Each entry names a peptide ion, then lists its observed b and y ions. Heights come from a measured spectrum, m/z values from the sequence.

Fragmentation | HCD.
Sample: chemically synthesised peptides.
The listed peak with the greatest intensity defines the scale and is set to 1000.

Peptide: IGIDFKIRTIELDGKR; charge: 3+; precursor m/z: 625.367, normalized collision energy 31
<mz>171.113</mz><i>180</i> b2
<mz>175.119</mz><i>403</i> y1
<mz>284.197</mz><i>45</i> b3
<mz>359.198</mz><i>17</i> y6++
<mz>360.235</mz><i>324</i> y3
<mz>399.224</mz><i>119</i> b4
<mz>472.290</mz><i>28</i> b8++
<mz>475.262</mz><i>38</i> y4
<mz>522.814</mz><i>27</i> b9++
<mz>544.315</mz><i>106</i> y9++
<mz>546.292</mz><i>20</i> b5
<mz>579.356</mz><i>39</i> b10++
<mz>588.346</mz><i>342</i> y5
<mz>600.857</mz><i>260</i> y10++
<mz>643.877</mz><i>47</i> b11++
<mz>664.904</mz><i>257</i> y11++
<mz>717.389</mz><i>136</i> y6
<mz>738.438</mz><i>544</i> y12++
<mz>757.932</mz><i>40</i> b13++
<mz>795.952</mz><i>1000</i> y13++
<mz>850.491</mz><i>44</i> b15++
<mz>852.494</mz><i>238</i> y14++
<mz>881.005</mz><i>978</i> y15++
<mz>931.521</mz><i>30</i> y8

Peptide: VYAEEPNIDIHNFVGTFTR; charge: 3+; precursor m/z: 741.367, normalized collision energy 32
<mz>175.119</mz><i>162</i> y1
<mz>263.139</mz><i>564</i> b2
<mz>276.167</mz><i>81</i> y2
<mz>334.176</mz><i>161</i> b3
<mz>463.219</mz><i>58</i> b4
<mz>539.775</mz><i>89</i> y9++
<mz>581.304</mz><i>214</i> y5
<mz>653.831</mz><i>74</i> y11++
<mz>680.373</mz><i>316</i> y6
<mz>710.373</mz><i>94</i> y12++
<mz>767.394</mz><i>146</i> y13++
<mz>815.920</mz><i>1000</i> y14++
<mz>827.441</mz><i>318</i> y7
<mz>880.442</mz><i>144</i> y15++
<mz>941.484</mz><i>304</i> y8
<mz>980.482</mz><i>333</i> y17++
<mz>1078.543</mz><i>385</i> y9
<mz>1191.627</mz><i>90</i> y10
<mz>1306.654</mz><i>193</i> y11

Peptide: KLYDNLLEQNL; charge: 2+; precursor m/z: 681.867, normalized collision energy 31
<mz>132.102</mz><i>171</i> y1
<mz>242.186</mz><i>89</i> b2
<mz>246.145</mz><i>383</i> y2
<mz>374.203</mz><i>180</i> y3
<mz>374.205</mz><i>180</i> b6++
<mz>405.250</mz><i>160</i> b3
<mz>430.747</mz><i>64</i> b7++
<mz>495.269</mz><i>66</i> b8++
<mz>503.246</mz><i>53</i> y4
<mz>520.277</mz><i>189</i> b4
<mz>616.320</mz><i>89</i> b10++
<mz>634.320</mz><i>194</i> b5
<mz>747.404</mz><i>1000</i> b6
<mz>843.457</mz><i>184</i> y7
<mz>860.488</mz><i>966</i> b7
<mz>989.530</mz><i>635</i> b8
<mz>1117.589</mz><i>333</i> b9
<mz>1231.632</mz><i>76</i> b10

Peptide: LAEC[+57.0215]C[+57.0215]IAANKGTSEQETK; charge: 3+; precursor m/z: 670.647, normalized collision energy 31
<mz>147.113</mz><i>139</i> y1
<mz>185.128</mz><i>827</i> b2
<mz>248.160</mz><i>375</i> y2
<mz>314.171</mz><i>156</i> b3
<mz>377.203</mz><i>68</i> y3
<mz>474.202</mz><i>70</i> b4
<mz>504.254</mz><i>68</i> y9++
<mz>505.262</mz><i>85</i> y4
<mz>561.275</mz><i>105</i> y10++
<mz>566.268</mz><i>94</i> b10++
<mz>596.794</mz><i>203</i> y11++
<mz>632.312</mz><i>710</i> y12++
<mz>634.232</mz><i>77</i> b5
<mz>688.854</mz><i>340</i> y13++
<mz>721.336</mz><i>142</i> y6
<mz>768.870</mz><i>555</i> y14++
<mz>822.384</mz><i>135</i> y7
<mz>848.885</mz><i>782</i> y15++
<mz>879.405</mz><i>748</i> y8
<mz>913.406</mz><i>958</i> y16++
<mz>948.925</mz><i>1000</i> y17++
<mz>1007.500</mz><i>181</i> y9
<mz>1121.543</mz><i>187</i> y10
<mz>1192.580</mz><i>279</i> y11
<mz>1263.618</mz><i>367</i> y12
<mz>1376.702</mz><i>61</i> y13

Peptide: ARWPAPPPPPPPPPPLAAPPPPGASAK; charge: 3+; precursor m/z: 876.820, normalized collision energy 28
<mz>147.113</mz><i>52</i> y1
<mz>340.187</mz><i>54</i> b6++
<mz>388.714</mz><i>274</i> b7++
<mz>411.229</mz><i>228</i> y9++
<mz>437.240</mz><i>629</i> b8++
<mz>446.748</mz><i>34</i> y10++
<mz>485.767</mz><i>1000</i> b9++
<mz>534.293</mz><i>679</i> b10++
<mz>582.315</mz><i>299</i> b5
<mz>582.819</mz><i>436</i> b11++
<mz>627.346</mz><i>113</i> y7
<mz>631.346</mz><i>333</i> b12++
<mz>635.861</mz><i>281</i> y14++
<mz>679.367</mz><i>98</i> b6
<mz>679.872</mz><i>188</i> b13++
<mz>684.388</mz><i>438</i> y15++
<mz>724.399</mz><i>173</i> y8
<mz>728.398</mz><i>59</i> b14++
<mz>732.914</mz><i>565</i> y16++
<mz>776.420</mz><i>132</i> b7
<mz>781.440</mz><i>287</i> y17++
<mz>821.452</mz><i>865</i> y9
<mz>829.967</mz><i>220</i> y18++
<mz>833.467</mz><i>44</i> b16++
<mz>868.985</mz><i>99</i> b17++
<mz>873.473</mz><i>209</i> b8
<mz>892.489</mz><i>131</i> y10
<mz>904.504</mz><i>84</i> b18++
<mz>927.020</mz><i>73</i> y20++
<mz>963.526</mz><i>78</i> y11
<mz>970.526</mz><i>199</i> b9
<mz>1067.578</mz><i>236</i> b10
<mz>1164.631</mz><i>156</i> b11
<mz>1173.663</mz><i>154</i> y13
<mz>1261.684</mz><i>103</i> b12
<mz>1270.715</mz><i>233</i> y14
<mz>1358.737</mz><i>42</i> b13
<mz>1367.768</mz><i>194</i> y15
<mz>1464.821</mz><i>103</i> y16

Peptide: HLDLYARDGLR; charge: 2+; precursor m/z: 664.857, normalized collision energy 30
<mz>175.119</mz><i>521</i> y1
<mz>251.150</mz><i>286</i> b2
<mz>345.224</mz><i>1000</i> y3
<mz>366.177</mz><i>114</i> b3
<mz>460.251</mz><i>82</i> y4
<mz>482.272</mz><i>896</i> y8++
<mz>539.786</mz><i>74</i> y9++
<mz>713.362</mz><i>68</i> b6
<mz>984.490</mz><i>863</i> b8
<mz>1154.595</mz><i>121</i> b10

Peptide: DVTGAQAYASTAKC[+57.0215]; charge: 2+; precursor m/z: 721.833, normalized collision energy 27
<mz>179.048</mz><i>443</i> y1
<mz>215.103</mz><i>1000</i> b2
<mz>307.143</mz><i>561</i> y2
<mz>316.150</mz><i>444</i> b3
<mz>373.172</mz><i>247</i> b4
<mz>378.181</mz><i>329</i> y3
<mz>444.209</mz><i>546</i> b5
<mz>479.228</mz><i>340</i> y4
<mz>500.232</mz><i>101</i> y9++
<mz>535.750</mz><i>66</i> y10++
<mz>564.261</mz><i>45</i> y11++
<mz>566.260</mz><i>736</i> y5
<mz>572.267</mz><i>192</i> b6
<mz>614.785</mz><i>766</i> y12++
<mz>637.297</mz><i>775</i> y6
<mz>643.305</mz><i>334</i> b7
<mz>664.319</mz><i>27</i> y13++
<mz>800.361</mz><i>984</i> y7
<mz>806.368</mz><i>128</i> b8
<mz>871.398</mz><i>991</i> y8
<mz>877.405</mz><i>96</i> b9
<mz>964.437</mz><i>35</i> b10
<mz>999.456</mz><i>679</i> y9
<mz>1065.485</mz><i>7</i> b11
<mz>1070.494</mz><i>259</i> y10
<mz>1127.515</mz><i>665</i> y11
<mz>1136.522</mz><i>16</i> b12
<mz>1228.563</mz><i>472</i> y12
<mz>1264.617</mz><i>7</i> b13

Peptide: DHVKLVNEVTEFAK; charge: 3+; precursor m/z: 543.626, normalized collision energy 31
<mz>147.113</mz><i>312</i> y1
<mz>183.113</mz><i>36</i> y3++
<mz>218.150</mz><i>190</i> y2
<mz>253.093</mz><i>691</i> b2
<mz>297.174</mz><i>20</i> b5++
<mz>298.158</mz><i>35</i> y5++
<mz>346.708</mz><i>112</i> b6++
<mz>347.692</mz><i>28</i> y6++
<mz>352.162</mz><i>250</i> b3
<mz>365.218</mz><i>292</i> y3
<mz>403.730</mz><i>46</i> b7++
<mz>468.251</mz><i>272</i> b8++
<mz>480.257</mz><i>79</i> b4
<mz>494.261</mz><i>165</i> y4
<mz>517.785</mz><i>128</i> b9++
<mz>568.309</mz><i>63</i> b10++
<mz>593.341</mz><i>136</i> b5
<mz>595.309</mz><i>1000</i> y5
<mz>632.830</mz><i>73</i> b11++
<mz>639.359</mz><i>137</i> y11++
<mz>688.893</mz><i>227</i> y12++
<mz>692.409</mz><i>158</i> b6
<mz>694.377</mz><i>506</i> y6
<mz>706.364</mz><i>30</i> b12++
<mz>741.883</mz><i>14</i> b13++
<mz>806.452</mz><i>51</i> b7
<mz>823.420</mz><i>253</i> y7
<mz>935.495</mz><i>94</i> b8
<mz>937.463</mz><i>207</i> y8
<mz>1034.563</mz><i>20</i> b9
<mz>1036.531</mz><i>50</i> y9
<mz>1149.615</mz><i>53</i> y10
<mz>1264.653</mz><i>20</i> b11

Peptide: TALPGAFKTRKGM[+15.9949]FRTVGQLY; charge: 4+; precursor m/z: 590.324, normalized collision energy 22
<mz>173.092</mz><i>253</i> b2
<mz>182.081</mz><i>571</i> y1
<mz>286.176</mz><i>117</i> b3
<mz>295.165</mz><i>116</i> y2
<mz>383.229</mz><i>3</i> b4
<mz>522.303</mz><i>11</i> b10++
<mz>560.312</mz><i>11</i> b15+++
<mz>579.314</mz><i>5</i> y5
<mz>593.994</mz><i>64</i> b16+++
<mz>616.670</mz><i>5</i> y15+++
<mz>627.017</mz><i>11</i> b17+++
<mz>640.349</mz><i>4</i> y16+++
<mz>646.024</mz><i>19</i> b18+++
<mz>659.356</mz><i>12</i> y17+++
<mz>680.361</mz><i>17</i> y6
<mz>688.711</mz><i>843</i> b19+++
<mz>691.707</mz><i>746</i> y18+++
<mz>726.405</mz><i>1000</i> b20+++
<mz>729.402</mz><i>451</i> y19+++
<mz>736.396</mz><i>4</i> y12++
<mz>753.081</mz><i>55</i> y20+++
<mz>786.919</mz><i>6</i> y13++
<mz>890.488</mz><i>27</i> b16++
<mz>988.530</mz><i>5</i> y17++
<mz>1032.562</mz><i>21</i> b19++

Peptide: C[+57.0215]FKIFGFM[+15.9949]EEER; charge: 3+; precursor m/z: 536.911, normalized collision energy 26
<mz>175.119</mz><i>184</i> y1
<mz>304.162</mz><i>194</i> y2
<mz>308.106</mz><i>129</i> b2
<mz>355.145</mz><i>322</i> y5++
<mz>428.679</mz><i>221</i> y6++
<mz>433.204</mz><i>324</i> y3
<mz>450.725</mz><i>161</i> b7++
<mz>524.243</mz><i>172</i> b8++
<mz>549.285</mz><i>148</i> b4
<mz>562.247</mz><i>1000</i> y4
<mz>651.313</mz><i>252</i> y10++
<mz>696.354</mz><i>130</i> b5
<mz>709.282</mz><i>640</i> y5
<mz>724.848</mz><i>162</i> y11++
<mz>753.375</mz><i>347</i> b6
<mz>856.351</mz><i>48</i> y6
<mz>900.444</mz><i>337</i> b7
<mz>913.372</mz><i>129</i> y7